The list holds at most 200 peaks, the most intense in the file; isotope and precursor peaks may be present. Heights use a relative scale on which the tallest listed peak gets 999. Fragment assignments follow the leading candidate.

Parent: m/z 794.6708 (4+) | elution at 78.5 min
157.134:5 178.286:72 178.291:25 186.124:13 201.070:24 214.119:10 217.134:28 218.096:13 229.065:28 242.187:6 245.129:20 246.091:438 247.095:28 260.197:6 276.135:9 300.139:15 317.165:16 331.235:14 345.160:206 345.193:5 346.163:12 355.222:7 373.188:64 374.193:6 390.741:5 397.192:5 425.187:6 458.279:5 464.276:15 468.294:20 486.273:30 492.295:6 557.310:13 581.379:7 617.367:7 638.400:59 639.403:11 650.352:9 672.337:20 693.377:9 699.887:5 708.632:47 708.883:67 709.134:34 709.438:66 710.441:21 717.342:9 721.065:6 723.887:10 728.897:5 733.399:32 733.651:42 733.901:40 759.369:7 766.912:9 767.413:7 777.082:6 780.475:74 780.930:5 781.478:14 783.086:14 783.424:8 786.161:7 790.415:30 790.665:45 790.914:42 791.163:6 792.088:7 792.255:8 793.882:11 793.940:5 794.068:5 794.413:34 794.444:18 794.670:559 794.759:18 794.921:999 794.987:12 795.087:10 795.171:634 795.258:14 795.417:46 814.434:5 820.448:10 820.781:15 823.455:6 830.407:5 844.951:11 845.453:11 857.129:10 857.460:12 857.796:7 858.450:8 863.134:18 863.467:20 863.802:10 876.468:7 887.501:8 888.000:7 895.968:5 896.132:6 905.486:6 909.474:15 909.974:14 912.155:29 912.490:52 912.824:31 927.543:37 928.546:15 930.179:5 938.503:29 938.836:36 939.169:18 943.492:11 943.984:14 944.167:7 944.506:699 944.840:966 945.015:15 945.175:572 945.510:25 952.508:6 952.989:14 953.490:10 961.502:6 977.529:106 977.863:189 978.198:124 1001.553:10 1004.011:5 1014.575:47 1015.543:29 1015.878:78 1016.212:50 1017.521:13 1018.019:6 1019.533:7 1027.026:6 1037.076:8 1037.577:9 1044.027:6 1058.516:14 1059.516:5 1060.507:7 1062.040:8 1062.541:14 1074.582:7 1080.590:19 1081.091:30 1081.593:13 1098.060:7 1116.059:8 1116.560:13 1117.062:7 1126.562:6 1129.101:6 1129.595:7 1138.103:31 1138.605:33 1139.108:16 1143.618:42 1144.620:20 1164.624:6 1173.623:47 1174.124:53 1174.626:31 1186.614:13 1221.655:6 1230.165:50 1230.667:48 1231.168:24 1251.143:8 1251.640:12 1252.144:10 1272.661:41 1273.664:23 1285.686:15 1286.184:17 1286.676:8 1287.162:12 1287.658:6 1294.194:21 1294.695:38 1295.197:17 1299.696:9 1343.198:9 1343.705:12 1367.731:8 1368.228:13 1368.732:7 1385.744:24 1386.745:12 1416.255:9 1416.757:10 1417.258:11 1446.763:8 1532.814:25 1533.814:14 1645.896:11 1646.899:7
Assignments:
int(NV-CO): 186.124
int(NV): 214.119
int(PF-CO): 217.134
a(2)+: 218.096
b(2)-NH3+: 229.065
y(2)-H2O+: 242.187
int(PF): 245.129
b(2)+: 246.091
b(2)+ iso1: 247.095
y(2)+: 260.197
int(FQ): 276.135
a(3)+: 317.165
y(3)+: 331.235
b(3)+: 345.160
b(3)+ iso1: 346.163
y(7)++: 355.222
int(PFQ): 373.188
int(PFQ) iso1: 374.193
y(8)++: 390.741
b(4)-NH3+: 425.187
y(9)++: 464.276
y(4)+: 468.294
int(PFQL): 486.273
int(PFQLA): 557.310
y(5)+: 581.379
y(6)+: 638.400
y(6)+ iso1: 639.403
int(PFQLAD): 672.337
y(13)++: 693.377
y(26)++++: 708.632
y(26)++++ iso1: 708.883
y(26)++++ iso2: 709.134
y(7)+: 709.438
y(7)+ iso1: 710.441
b(6)+: 717.342
y(27)++++: 733.399
y(27)++++ iso1: 733.651
y(27)++++ iso2: 733.901
y(14)++: 766.912
y(14)++ iso1: 767.413
y(8)+: 780.475
y(8)+ iso1: 781.478
prec-NH3++++: 790.415
prec-NH3++++ iso1: 790.665
prec-NH3++++ iso2: 790.914
prec-NH3++++ iso3: 791.163
prec++++: 794.670
prec++++ iso1: 794.921
prec++++ iso2: 795.171
prec++++ iso3: 795.417
y(23)+++: 820.448
y(23)+++ iso1: 820.781
y(15)++: 823.455
y(24)+++: 863.134
y(24)+++ iso1: 863.467
y(24)+++ iso2: 863.802
y(16)++: 887.501
y(16)++ iso1: 888.000
b(16)++: 895.968
y(25)+++: 912.155
y(25)+++ iso1: 912.490
y(25)+++ iso2: 912.824
y(9)+: 927.543
y(9)+ iso1: 928.546
b(17)-H2O++: 943.492
b(17)-NH3++: 943.984
y(26)+++: 944.506
y(26)+++ iso1: 944.840
y(26)+++ iso2: 945.175
y(26)+++ iso3: 945.510
b(17)++: 952.508
y(27)+++: 977.529
y(27)+++ iso1: 977.863
y(27)+++ iso2: 978.198
y(18)++: 1001.553
y(10)+: 1014.575
y(28)+++: 1015.543
y(28)+++ iso1: 1015.878
y(28)+++ iso2: 1016.212
y(19)++: 1037.076
y(19)++ iso1: 1037.577
y(20)++: 1080.590
y(20)++ iso1: 1081.091
y(20)++ iso2: 1081.593
b(20)-H2O++: 1116.059
b(20)-H2O++ iso1: 1116.560
b(20)-H2O++ iso2: 1117.062
y(21)-H2O++: 1129.101
y(21)-H2O++ iso1: 1129.595
y(21)++: 1138.103
y(21)++ iso1: 1138.605
y(21)++ iso2: 1139.108
y(11)+: 1143.618
y(11)+ iso1: 1144.620
y(22)-H2O++: 1164.624
y(22)++: 1173.623
y(22)++ iso1: 1174.124
y(22)++ iso2: 1174.626
y(23)-NH3++: 1221.655
y(23)++: 1230.165
y(23)++ iso1: 1230.667
y(23)++ iso2: 1231.168
y(12)+: 1272.661
y(12)+ iso1: 1273.664
y(24)-NH3++: 1285.686
y(24)-NH3++ iso1: 1286.184
y(24)-NH3++ iso2: 1286.676
y(24)++: 1294.194
y(24)++ iso1: 1294.695
y(24)++ iso2: 1295.197
y(25)++: 1367.731
y(25)++ iso1: 1368.228
y(25)++ iso2: 1368.732
y(13)+: 1385.744
y(13)+ iso1: 1386.745
y(26)++: 1416.255
y(26)++ iso1: 1416.757
y(26)++ iso2: 1417.258
y(14)+: 1532.814
y(14)+ iso1: 1533.814
y(15)+: 1645.896
y(15)+ iso1: 1646.899
Best candidate: MNVPFQLADSALDKLFLEESFAAGLHALK [high]
Mods: none
Chemical formula: C146H227N35O42S
Theoretical neutral mass: 3174.6424 Da
Precursor error: +3.7 ppm
Intensity explained: 90%
Protein's organism: Escherichia coli
Observed mass: 3174.654 Da
Stretches of unproven order: L12-D13, L28-K29

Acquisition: Sample source (organism): Escherichia coli. Whole-cell cross-linking of E. coli, RpoB pull-down, digestion, peptide size-exclusion chromatography fractionation; LC-MS/MS on Orbitrap Fusion Lumos. Recorded for this sample: fraction: peptide SEC fraction 5. The protease here was trypsin. Run on Orbitrap Fusion Lumos, fragmented with HCD.